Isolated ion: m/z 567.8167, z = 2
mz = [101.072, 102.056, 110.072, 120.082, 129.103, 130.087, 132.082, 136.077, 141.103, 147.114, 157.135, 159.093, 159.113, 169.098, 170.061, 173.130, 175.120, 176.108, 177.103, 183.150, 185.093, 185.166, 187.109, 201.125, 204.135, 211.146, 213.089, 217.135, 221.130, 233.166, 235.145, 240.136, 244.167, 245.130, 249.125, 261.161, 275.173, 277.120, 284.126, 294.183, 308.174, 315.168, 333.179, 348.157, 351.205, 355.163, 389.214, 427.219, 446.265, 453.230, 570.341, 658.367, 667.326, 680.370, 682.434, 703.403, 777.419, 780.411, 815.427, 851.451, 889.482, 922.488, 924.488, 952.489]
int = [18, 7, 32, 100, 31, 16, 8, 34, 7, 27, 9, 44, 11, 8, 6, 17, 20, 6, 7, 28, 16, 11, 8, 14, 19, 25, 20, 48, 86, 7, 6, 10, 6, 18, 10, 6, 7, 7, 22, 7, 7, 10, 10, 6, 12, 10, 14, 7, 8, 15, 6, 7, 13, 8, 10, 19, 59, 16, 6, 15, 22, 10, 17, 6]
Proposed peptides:
1. LPFPLTDGFK: high, 99%
Intensity explained: 32%; Source protein: ER membrane protein complex subunit 3 (CAALFM_C702470CA, A0A1D8PR41); Protein positions: 149-158; Species: Candida albicans; Stretches of unproven order: L1-P2, L5-D7
Peak annotations:
120.082 F immonium
129.103 y1-H2O
130.087 y1-NH3
147.114 y1
183.150 a2
211.146 b2
294.183 y2
351.205 y3
389.214 y7(2+)
427.219 PLTD internal
680.370 y6
777.419 y7
924.488 y8

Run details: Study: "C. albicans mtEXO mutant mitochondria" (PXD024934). The sample was sourced from Candida albicans. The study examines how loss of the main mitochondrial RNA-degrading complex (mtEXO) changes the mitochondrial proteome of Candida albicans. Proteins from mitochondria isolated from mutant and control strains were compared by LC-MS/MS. The digesting enzyme was trypsin. MS instrument: LTQ Orbitrap Elite | fragmentation: HCD.